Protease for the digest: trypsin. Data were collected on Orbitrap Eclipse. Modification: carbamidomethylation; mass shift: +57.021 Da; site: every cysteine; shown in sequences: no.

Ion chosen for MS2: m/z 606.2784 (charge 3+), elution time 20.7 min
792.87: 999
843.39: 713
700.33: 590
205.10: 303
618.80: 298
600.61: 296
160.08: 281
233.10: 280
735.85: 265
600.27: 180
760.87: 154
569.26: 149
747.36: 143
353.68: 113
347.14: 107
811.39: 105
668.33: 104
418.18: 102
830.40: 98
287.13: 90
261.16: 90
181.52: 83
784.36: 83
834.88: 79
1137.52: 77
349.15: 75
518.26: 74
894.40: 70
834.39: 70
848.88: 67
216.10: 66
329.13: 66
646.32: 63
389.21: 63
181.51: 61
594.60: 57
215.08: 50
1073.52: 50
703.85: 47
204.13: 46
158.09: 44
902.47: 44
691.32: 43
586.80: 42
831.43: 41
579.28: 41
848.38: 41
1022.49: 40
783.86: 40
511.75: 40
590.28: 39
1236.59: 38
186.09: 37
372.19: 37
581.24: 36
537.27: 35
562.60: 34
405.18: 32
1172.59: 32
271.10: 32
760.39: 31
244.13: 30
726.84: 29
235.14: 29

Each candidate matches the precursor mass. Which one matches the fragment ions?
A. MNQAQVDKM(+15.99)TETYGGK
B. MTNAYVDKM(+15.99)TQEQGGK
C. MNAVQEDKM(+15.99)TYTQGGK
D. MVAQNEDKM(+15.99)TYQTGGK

Option B. The number of matched b and y ions is 3 for A, 21 for B, 4 for C and 3 for D.

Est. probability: 0.99
Ion assignments:
204.13	y2
261.16	y3
389.21	y4
518.26	y5
646.32	y6
747.36	y7
894.40	y8
1022.49	y9
511.75	y9²⁺
1137.52	y10
569.26	y10²⁺
1236.59	y11
618.80	y11²⁺
700.33	y12²⁺
735.85	y13²⁺
792.87	y14²⁺
843.39	y15²⁺
562.60	y15³⁺
233.10	b2
347.14	b3
418.18	b4
581.24	b5
244.13	y3-NH3
372.19	y4-NH3
830.40	y8-CH4SO
1073.52	y10-CH4SO
537.27	y10-CH4SO²⁺
1172.59	y11-CH4SO
586.80	y11-CH4SO²⁺
668.33	y12-CH4SO²⁺
691.32	y12-H2O²⁺
703.85	y13-CH4SO²⁺
726.84	y13-H2O²⁺
760.87	y14-CH4SO²⁺
783.86	y14-H2O²⁺
784.36	y14-NH3²⁺
811.39	y15-CH4SO²⁺
834.39	y15-H2O²⁺
834.88	y15-NH3²⁺
215.08	b2-H2O
329.13	b3-H2O
205.10	a2
600.27	precursor-H2O³⁺
600.61	precursor-NH3³⁺
158.09	internal NA-CO
186.09	internal NA
216.10	internal TN
287.13	internal TNA
349.15	internal NAY